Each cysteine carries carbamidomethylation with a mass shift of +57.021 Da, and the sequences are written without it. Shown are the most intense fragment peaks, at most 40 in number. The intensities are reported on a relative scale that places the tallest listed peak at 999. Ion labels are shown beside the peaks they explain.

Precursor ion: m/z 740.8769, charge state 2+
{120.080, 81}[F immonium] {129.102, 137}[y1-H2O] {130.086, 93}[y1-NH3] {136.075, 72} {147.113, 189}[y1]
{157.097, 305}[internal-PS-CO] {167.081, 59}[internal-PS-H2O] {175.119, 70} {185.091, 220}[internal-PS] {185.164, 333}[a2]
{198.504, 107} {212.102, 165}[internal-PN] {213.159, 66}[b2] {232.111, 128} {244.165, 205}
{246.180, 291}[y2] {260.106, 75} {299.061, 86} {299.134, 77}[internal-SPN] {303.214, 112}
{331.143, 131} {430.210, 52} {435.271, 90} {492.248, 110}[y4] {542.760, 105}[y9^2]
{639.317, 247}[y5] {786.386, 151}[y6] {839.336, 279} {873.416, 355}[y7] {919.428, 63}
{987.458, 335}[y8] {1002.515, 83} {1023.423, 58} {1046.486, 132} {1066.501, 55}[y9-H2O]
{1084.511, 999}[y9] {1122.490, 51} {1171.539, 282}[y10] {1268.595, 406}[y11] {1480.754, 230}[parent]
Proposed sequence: LVPSPNSFFMDVK, probability 99%
Calculated monoisotopic mass: 1479.7432 Da; Share of listed intensity explained: 75%; Bond coverage: 10 of 12; Order taken from the database: L1-V2, M10-D11

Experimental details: Sample from Schistosoma mansoni. Peptides were produced with trypsin as the protease. Measured on Q Exactive HF.